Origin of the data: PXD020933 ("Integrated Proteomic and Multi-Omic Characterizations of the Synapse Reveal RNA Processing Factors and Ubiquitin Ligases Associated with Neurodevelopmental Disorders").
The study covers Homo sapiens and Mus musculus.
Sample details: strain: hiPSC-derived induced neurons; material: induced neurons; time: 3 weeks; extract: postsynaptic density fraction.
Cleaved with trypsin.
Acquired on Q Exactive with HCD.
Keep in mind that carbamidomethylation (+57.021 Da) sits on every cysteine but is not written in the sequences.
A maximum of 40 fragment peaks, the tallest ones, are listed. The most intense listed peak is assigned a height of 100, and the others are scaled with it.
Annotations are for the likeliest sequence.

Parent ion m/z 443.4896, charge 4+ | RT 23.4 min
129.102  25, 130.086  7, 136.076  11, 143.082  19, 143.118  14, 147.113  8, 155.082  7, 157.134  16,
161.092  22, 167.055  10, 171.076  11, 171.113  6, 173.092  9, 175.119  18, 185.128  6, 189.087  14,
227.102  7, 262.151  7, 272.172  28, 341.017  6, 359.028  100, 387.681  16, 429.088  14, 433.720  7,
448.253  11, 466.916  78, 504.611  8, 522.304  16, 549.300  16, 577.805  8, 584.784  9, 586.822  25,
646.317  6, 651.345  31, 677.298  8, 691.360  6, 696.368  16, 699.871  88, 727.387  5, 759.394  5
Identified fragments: 699.871 = y12 2+, 466.916 = y12 3+, 651.345 = y11 2+, 586.822 = y10 2+, 161.092 = a2, 175.119 = y1, 157.134 = int. AL-CO, 522.304 = y9 2+, 189.087 = b2, 143.118 = int. AV-CO, 171.076 = b2-H2O, 173.092 = int. TA, 504.611 = y13 3+, 155.082 = int. TA-H2O, 227.102 = int. PE, 262.151 = y2, 691.360 = y12-NH3 2+, 171.113 = int. AV, 185.128 = int. AL, 759.394 = y7
Interpretation: STALPEEKRPETAVSR
Estimated confidence: almost certain
Modifications: none | Calculated monoisotopic mass: 1769.9272 Da | Error: +1.2 ppm | Share of listed intensity explained: 54% | Bond coverage: 9 of 15 | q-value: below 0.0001 | Taxon: Homo sapiens | Neutral mass: 1769.929 Da